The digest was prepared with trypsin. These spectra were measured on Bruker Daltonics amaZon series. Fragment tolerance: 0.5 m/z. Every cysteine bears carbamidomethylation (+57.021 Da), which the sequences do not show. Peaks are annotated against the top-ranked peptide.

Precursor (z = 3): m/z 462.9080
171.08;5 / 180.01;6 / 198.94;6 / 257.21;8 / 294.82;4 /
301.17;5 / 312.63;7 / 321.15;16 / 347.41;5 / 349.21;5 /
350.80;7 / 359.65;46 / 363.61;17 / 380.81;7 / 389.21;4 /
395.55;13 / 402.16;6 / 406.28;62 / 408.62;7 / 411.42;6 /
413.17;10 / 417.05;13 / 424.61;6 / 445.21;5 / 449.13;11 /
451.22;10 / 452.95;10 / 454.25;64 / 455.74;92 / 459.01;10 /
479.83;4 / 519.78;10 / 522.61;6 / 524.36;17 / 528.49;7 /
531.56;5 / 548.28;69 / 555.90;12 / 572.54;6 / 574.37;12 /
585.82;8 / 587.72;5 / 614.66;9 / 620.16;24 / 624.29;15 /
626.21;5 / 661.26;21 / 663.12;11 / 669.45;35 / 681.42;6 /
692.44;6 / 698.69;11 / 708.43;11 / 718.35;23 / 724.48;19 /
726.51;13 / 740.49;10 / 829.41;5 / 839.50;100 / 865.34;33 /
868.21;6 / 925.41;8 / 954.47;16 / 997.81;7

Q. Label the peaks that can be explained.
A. 839.50 is b8; 548.28 is y4; 359.65 is y6(2+); 669.45 is b6; 865.34 is y7; 620.16 is b11(2+); 718.35 is y6; 661.26 is y5; 363.61 is b7(2+); 954.47 is b9; 726.51 is b7; 555.90 is b10(2+); 708.43 is b7-H2O; 451.22 is b4; 587.72 is y10(2+)

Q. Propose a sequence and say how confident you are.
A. VLHTAFGLDREE [99%]